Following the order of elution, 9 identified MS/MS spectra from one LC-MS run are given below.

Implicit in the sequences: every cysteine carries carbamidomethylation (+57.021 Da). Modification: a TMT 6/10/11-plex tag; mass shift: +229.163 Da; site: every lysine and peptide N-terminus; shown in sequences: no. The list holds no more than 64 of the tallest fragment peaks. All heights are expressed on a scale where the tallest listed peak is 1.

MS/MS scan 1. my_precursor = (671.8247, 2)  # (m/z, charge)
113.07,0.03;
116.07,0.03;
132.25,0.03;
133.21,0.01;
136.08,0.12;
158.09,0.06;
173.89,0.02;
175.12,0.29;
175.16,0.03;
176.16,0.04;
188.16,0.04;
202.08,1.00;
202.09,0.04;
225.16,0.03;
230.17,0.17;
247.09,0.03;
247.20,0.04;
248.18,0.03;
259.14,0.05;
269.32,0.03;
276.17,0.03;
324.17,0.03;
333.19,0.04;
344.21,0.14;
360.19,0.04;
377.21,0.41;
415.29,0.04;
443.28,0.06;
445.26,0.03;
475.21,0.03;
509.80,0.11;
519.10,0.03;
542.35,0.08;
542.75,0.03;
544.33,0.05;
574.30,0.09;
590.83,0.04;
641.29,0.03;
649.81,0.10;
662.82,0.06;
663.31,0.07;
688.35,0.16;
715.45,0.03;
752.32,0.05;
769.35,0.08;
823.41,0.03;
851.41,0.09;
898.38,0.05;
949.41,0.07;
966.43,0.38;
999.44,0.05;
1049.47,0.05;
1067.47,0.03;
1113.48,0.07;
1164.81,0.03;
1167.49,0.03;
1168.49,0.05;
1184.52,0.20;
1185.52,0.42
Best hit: NTENYDTTR (secure)
Intensity explained: 46%
Source protein: Endonuclease (EU348_06530, A0A411DKG4)
Peak assignments:
- 175.12: y1
- 276.17: y2
- 377.21: y3
- 769.35: y6
- 999.44: y8
- 344.21: b1
- 445.26: b2
- 574.30: b3
- 688.35: b4
- 851.41: b5
- 966.43: b6
- 158.09: y1-17
- 259.14: y2-17
- 360.19: y3-17
- 475.21: y4-17
- 752.32: y6-17
- 949.41: b6-17
- 1049.47: b7-18
- 823.41: a5
- 662.82: precursor-18^2+
- 663.31: precursor-17^2+
- 136.08: imm. Y
- 230.17: cleaved tag

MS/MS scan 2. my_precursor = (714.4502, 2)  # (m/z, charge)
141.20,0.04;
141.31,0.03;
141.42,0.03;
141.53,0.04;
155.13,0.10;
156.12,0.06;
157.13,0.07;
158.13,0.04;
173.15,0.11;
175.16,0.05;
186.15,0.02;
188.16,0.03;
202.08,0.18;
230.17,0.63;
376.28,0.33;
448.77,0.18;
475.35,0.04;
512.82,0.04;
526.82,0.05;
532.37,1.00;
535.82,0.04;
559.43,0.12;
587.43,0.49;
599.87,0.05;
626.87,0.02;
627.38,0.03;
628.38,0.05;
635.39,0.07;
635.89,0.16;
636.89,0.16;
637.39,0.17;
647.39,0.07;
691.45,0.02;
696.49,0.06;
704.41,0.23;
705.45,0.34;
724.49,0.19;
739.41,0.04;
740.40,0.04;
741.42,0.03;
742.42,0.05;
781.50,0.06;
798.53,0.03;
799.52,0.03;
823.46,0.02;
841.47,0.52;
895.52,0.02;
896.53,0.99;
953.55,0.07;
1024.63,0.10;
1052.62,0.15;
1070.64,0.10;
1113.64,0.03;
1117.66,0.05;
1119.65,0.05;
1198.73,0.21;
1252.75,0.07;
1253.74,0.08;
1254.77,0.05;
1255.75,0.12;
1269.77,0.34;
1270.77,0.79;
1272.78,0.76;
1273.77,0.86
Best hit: KHGDGVK (secure)
Intensity explained: 51%
Peak assignments:
- 376.28: y1
- 475.35: y2
- 532.37: y3
- 647.39: y4
- 704.41: y5
- 841.47: y6
- 587.43: b1
- 724.49: b2
- 781.50: b3
- 896.53: b4
- 448.77: b4^2+
- 953.55: b5
- 1052.62: b6
- 526.82: b6^2+
- 823.46: y6-18
- 559.43: a1
- 696.49: a2
- 1024.63: a6
- 705.45: precursor-18^2+
- 230.17: cleaved tag

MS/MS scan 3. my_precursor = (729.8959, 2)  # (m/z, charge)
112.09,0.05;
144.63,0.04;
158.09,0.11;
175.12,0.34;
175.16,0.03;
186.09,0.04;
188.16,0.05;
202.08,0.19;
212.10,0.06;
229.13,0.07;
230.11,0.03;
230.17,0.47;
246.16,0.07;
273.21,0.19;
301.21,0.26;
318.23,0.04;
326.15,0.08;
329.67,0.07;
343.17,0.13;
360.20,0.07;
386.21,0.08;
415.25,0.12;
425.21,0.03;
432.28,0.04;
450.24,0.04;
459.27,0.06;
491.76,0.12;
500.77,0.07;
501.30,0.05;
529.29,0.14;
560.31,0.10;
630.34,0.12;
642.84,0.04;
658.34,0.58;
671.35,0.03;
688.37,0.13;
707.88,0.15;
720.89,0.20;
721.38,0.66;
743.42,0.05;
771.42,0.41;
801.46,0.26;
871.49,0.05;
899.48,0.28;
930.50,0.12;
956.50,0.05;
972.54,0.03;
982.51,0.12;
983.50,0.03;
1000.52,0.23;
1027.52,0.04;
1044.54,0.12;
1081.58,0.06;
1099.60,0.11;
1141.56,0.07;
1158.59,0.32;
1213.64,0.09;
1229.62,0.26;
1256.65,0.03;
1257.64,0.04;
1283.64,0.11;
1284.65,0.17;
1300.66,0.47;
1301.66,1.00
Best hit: ANNEIQTVNAR (secure)
Intensity explained: 67%
Peak assignments:
- 175.12: y1
- 246.16: y2
- 360.20: y3
- 459.27: y4
- 560.31: y5
- 688.37: y6
- 801.46: y7
- 930.50: y8
- 1044.54: y9
- 1158.59: y10
- 301.21: b1
- 415.25: b2
- 529.29: b3
- 658.34: b4
- 771.42: b5
- 899.48: b6
- 1000.52: b7
- 1099.60: b8
- 1213.64: b9
- 158.09: y1-17
- 229.13: y2-17
- 343.17: y3-17
- 671.35: y6-17
- 1027.52: y9-17
- 1141.56: y10-17
- 982.51: b7-18
- 983.50: b7-17
- 1081.58: b8-18
- 273.21: a1
- 501.30: a3
- 630.34: a4
- 743.42: a5
- 871.49: a6
- 972.54: a7
- 720.89: precursor-18^2+
- 721.38: precursor-17^2+
- 186.09: internal NA
- 212.10: internal QT-18
- 230.11: internal QT
- 112.09: imm. R-17
- 230.17: cleaved tag

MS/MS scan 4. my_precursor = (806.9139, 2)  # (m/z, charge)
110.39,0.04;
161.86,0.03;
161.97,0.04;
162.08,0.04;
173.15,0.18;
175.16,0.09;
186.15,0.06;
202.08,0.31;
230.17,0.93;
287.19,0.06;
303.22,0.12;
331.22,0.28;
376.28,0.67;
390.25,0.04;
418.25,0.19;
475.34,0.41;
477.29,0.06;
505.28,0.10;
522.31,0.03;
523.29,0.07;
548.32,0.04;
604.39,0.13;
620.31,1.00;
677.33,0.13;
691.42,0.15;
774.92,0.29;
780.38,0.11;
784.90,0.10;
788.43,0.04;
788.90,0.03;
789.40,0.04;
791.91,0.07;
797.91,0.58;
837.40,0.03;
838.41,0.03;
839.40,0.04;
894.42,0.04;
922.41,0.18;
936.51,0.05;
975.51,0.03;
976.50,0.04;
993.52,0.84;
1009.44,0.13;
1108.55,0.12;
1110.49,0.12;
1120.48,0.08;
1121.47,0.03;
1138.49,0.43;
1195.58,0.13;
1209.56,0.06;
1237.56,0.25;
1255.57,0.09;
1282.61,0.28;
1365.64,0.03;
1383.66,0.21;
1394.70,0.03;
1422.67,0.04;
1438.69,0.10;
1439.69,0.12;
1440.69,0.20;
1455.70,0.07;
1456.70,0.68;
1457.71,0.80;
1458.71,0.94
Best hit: TSSDGMNSEVK (secure)
Intensity explained: 60%
Peak assignments:
- 376.28: y1
- 475.34: y2
- 604.39: y3
- 691.42: y4
- 936.51: y6
- 993.52: y7
- 1108.55: y8
- 1195.58: y9
- 1282.61: y10
- 331.22: b1
- 418.25: b2
- 505.28: b3
- 620.31: b4
- 677.33: b5
- 922.41: b7
- 1009.44: b8
- 1138.49: b9
- 1237.56: b10
- 788.43: y5-17
- 975.51: y7-18
- 976.50: y7-17
- 1120.48: b9-18
- 1121.47: b9-17
- 303.22: a1
- 390.25: a2
- 477.29: a3
- 894.42: a7
- 1110.49: a9
- 1209.56: a10
- 797.91: precursor-18^2+
- 230.17: cleaved tag

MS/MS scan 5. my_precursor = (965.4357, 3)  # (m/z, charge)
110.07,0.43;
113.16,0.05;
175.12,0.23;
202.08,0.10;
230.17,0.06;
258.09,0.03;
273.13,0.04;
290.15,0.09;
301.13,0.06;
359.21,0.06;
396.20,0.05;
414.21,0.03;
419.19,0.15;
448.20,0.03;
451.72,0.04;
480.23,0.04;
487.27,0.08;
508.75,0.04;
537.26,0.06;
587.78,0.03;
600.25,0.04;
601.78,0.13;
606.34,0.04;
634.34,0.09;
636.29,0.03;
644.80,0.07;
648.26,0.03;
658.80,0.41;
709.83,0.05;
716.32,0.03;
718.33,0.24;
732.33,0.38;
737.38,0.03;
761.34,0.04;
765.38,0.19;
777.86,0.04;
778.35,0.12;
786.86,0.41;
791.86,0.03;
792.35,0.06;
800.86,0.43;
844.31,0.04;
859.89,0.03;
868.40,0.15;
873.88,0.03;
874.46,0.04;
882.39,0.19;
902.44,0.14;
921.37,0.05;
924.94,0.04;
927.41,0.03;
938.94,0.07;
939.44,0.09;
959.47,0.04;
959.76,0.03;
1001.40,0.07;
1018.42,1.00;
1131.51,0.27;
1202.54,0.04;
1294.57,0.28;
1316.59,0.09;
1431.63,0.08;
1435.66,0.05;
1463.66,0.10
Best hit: EQFMHGGGENFHYIPCLNDEDR (secure)
Intensity explained: 79%
Source protein: Ferrochelatase (hemH, A0A411DK68)
Peak assignments:
- 175.12: y1
- 290.15: y2
- 419.19: y3
- 648.26: y5
- 761.34: y6
- 921.37: y7
- 1018.42: y8
- 1131.51: y9
- 1294.57: y10
- 1431.63: y11
- 716.32: y11^2+
- 359.21: b1
- 487.27: b2
- 634.34: b3
- 765.38: b4
- 902.44: b5
- 451.72: b5^2+
- 480.23: b6^2+
- 508.75: b7^2+
- 537.26: b8^2+
- 1202.54: b9
- 601.78: b9^2+
- 1316.59: b10
- 658.80: b10^2+
- 1463.66: b11
- 732.33: b11^2+
- 800.86: b12^2+
- 882.39: b13^2+
- 938.94: b14^2+
- 1001.40: y8-17
- 791.86: b12-18^2+
- 792.35: b12-17^2+
- 873.88: b13-17^2+
- 606.34: a3
- 737.38: a4
- 1435.66: a11
- 959.76: precursor-17^3+
- 258.09: internal PC
- 273.13: internal HY-28
- 301.13: internal HY
- 414.21: internal HYI
- 448.20: internal FHY
- 600.25: internal PCLND
- 110.07: imm. H
- 230.17: cleaved tag
- 939.44: b14^2+ isotope

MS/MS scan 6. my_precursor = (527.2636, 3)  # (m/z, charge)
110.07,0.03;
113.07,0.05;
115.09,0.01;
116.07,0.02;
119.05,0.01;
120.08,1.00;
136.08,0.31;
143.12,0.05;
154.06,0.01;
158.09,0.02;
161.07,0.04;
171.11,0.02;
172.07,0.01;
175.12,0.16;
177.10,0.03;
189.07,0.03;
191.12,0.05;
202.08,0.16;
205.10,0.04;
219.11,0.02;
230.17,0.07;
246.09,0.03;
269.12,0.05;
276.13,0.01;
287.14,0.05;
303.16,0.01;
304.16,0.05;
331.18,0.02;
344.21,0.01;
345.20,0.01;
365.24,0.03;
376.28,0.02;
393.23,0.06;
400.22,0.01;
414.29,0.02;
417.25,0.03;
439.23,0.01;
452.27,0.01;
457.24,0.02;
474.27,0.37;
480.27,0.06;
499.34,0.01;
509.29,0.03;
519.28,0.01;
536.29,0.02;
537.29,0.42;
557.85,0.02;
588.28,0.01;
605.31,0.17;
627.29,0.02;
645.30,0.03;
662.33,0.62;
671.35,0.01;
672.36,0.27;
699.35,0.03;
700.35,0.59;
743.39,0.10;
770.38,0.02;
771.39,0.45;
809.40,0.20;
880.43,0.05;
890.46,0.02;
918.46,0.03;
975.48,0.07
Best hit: YSGYAFGMGIER (secure)
Intensity explained: 91%
Peak assignments:
- 175.12: y1
- 304.16: y2
- 417.25: y3
- 474.27: y4
- 605.31: y5
- 303.16: y5^2+
- 662.33: y6
- 809.40: y7
- 880.43: y8
- 393.23: b1
- 480.27: b2
- 537.29: b3
- 700.35: b4
- 771.39: b5
- 918.46: b6
- 975.48: b7
- 158.09: y1-17
- 287.14: y2-17
- 400.22: y3-17
- 457.24: y4-17
- 588.28: y5-17
- 645.30: y6-17
- 519.28: b3-18
- 365.24: a1
- 452.27: a2
- 509.29: a3
- 672.36: a4
- 743.39: a5
- 890.46: a6
- 143.12: internal GI-28
- 161.07: internal GM-28
- 171.11: internal GI
- 177.10: internal FG-28
- 189.07: internal GM
- 191.12: internal AF-28
- 205.10: internal FG
- 219.11: internal AF
- 246.09: internal GMG
- 276.13: internal AFG
- 120.08: imm. F
- 136.08: imm. Y
- 230.17: cleaved tag

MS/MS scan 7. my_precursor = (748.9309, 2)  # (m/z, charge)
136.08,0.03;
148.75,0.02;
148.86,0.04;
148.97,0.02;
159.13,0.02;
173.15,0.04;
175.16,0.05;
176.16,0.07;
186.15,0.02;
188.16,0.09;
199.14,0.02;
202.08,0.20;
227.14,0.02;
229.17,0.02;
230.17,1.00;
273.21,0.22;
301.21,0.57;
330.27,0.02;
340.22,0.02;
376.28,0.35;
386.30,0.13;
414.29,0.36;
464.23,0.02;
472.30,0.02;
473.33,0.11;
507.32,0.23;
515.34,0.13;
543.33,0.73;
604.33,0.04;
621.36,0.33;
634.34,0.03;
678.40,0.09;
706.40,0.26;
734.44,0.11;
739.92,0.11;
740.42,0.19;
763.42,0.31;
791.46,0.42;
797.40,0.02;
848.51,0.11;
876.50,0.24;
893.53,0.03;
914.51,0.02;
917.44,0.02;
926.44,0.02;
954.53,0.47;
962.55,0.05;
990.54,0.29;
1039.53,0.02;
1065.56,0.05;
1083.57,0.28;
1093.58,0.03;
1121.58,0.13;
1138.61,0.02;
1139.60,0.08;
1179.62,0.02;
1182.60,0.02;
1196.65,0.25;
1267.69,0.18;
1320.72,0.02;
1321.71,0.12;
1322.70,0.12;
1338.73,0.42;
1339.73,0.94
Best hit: ALEYGLNMK (secure)
Intensity explained: 72%
Peak assignments:
- 376.28: y1
- 507.32: y2
- 621.36: y3
- 734.44: y4
- 791.46: y5
- 954.53: y6
- 1083.57: y7
- 1196.65: y8
- 301.21: b1
- 414.29: b2
- 543.33: b3
- 706.40: b4
- 763.42: b5
- 876.50: b6
- 990.54: b7
- 1121.58: b8
- 604.33: y3-17
- 1065.56: y7-18
- 1179.62: y8-17
- 273.21: a1
- 386.30: a2
- 515.34: a3
- 678.40: a4
- 848.51: a6
- 962.55: a7
- 739.92: precursor-18^2+
- 740.42: precursor-17^2+
- 136.08: imm. Y
- 230.17: cleaved tag

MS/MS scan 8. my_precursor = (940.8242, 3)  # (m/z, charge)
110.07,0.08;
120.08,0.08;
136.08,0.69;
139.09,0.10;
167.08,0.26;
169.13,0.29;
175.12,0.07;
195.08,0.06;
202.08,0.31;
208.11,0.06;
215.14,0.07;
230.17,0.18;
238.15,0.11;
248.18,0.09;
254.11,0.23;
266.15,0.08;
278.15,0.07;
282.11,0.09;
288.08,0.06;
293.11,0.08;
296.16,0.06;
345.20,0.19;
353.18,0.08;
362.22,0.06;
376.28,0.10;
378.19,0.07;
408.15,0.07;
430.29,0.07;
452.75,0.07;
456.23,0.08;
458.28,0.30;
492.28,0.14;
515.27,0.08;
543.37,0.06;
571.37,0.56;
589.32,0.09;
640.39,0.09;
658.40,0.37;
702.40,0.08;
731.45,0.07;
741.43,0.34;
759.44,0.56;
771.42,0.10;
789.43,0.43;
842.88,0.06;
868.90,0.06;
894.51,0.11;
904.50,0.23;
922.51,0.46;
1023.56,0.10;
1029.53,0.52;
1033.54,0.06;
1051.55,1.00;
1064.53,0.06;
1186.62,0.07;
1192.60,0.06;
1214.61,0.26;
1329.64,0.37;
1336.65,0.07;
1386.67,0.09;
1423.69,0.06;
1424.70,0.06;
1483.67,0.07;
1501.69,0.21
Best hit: FPDISPPTITVSGSYPGGNSETVIR (probable)
Intensity explained: 24%
Peak assignments:
- 175.12: y1
- 1029.53: y10
- 515.27: y10^2+
- 1192.60: y11
- 1336.65: y13
- 1423.69: y14
- 589.32: b3
- 702.40: b4
- 789.43: b5
- 771.42: b5-18
- 278.15: internal PPT-18
- 296.16: internal PPT
- 120.08: imm. F
- 136.08: imm. Y
- 230.17: cleaved tag
- 1424.70: y14 isotope

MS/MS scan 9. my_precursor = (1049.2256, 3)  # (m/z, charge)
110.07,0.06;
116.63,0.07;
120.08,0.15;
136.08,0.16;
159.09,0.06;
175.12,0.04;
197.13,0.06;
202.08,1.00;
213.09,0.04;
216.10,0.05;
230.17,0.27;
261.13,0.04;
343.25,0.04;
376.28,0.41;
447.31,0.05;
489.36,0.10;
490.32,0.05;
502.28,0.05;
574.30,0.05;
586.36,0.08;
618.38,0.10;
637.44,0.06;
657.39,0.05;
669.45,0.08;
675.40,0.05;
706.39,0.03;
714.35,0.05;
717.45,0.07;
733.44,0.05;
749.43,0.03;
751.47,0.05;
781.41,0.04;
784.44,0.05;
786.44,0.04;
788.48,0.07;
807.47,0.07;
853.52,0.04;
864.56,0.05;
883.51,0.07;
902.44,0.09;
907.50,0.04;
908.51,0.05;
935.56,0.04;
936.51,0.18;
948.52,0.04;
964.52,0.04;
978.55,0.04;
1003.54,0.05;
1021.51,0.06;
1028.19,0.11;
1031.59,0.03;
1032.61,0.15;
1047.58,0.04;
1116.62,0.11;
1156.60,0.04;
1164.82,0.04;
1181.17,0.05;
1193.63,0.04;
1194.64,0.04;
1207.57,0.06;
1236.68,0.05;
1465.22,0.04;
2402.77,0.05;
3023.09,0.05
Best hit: IAQAENFLPINGTDYIEFYVGNAK (probable)
Intensity explained: 26%
Peak assignments:
- 376.28: y1
- 447.31: y2
- 618.38: y4
- 717.45: y5
- 343.25: b1
- 1003.54: b7
- 1116.62: b8
- 120.08: imm. F
- 136.08: imm. Y
- 230.17: cleaved tag

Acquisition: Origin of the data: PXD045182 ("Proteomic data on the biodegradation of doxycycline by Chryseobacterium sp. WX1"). The sample was prepared from Chryseobacterium sp. P567. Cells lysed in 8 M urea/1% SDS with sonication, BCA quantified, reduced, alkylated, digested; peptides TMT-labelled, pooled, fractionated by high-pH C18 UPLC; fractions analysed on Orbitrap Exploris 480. Protease for the digest: trypsin. Precursors were fragmented using HCD; instrument: Orbitrap Exploris 480.